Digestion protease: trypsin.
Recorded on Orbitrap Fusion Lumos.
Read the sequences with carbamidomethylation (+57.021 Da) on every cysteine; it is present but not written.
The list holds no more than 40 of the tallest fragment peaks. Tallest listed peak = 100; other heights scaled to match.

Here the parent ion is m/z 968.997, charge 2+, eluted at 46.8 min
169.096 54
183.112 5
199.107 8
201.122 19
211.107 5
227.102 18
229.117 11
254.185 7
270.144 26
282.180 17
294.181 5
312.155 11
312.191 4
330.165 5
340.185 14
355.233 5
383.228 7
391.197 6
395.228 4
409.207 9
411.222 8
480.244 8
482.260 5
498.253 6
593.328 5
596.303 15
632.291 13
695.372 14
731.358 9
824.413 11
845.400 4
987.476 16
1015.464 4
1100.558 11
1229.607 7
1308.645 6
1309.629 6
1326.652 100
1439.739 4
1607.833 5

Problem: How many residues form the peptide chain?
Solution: Residue count: 17.

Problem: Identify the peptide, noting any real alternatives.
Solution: EVTPAIPEIYEVNSTFK
ID confidence: very high
Also possible: none close

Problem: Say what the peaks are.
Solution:
* 169.096 = int. PA
* 199.107 = int. TP
* 201.122 = a2
* 211.107 = b2-18
* 227.102 = int. PE
* 229.117 = b2
* 270.144 = int. TPA
* 282.180 = int. PAI
* 294.181 = y2
* 312.155 = b3-18
* 330.165 = b3
* 340.185 = int. IPE
* 383.228 = int. TPAI
* 395.228 = y3
* 409.207 = b4-18
* 411.222 = int. AIPE
* 480.244 = b5-18
* 482.260 = y4
* 498.253 = b5
* 593.328 = b6-18
* 596.303 = y5
* 632.291 = int. PEIYE
* 695.372 = y6
* 731.358 = int. PEIYEV
* 824.413 = y7
* 987.476 = y8
* 1100.558 = y9
* 1229.607 = y10
* 1308.645 = y11-18
* 1309.629 = y11-17
* 1326.652 = y11
* 1439.739 = y12
* 1607.833 = y14

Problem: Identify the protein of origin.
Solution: Outer membrane efflux protein (Fjoh_1353, A5FK84), residues 103 to 119.

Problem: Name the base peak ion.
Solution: Peak m/z 1326.652 -> y11: the last 11 residues (PEIYEVNSTFK), charge 1+.

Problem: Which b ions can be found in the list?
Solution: b2, b3 and b5.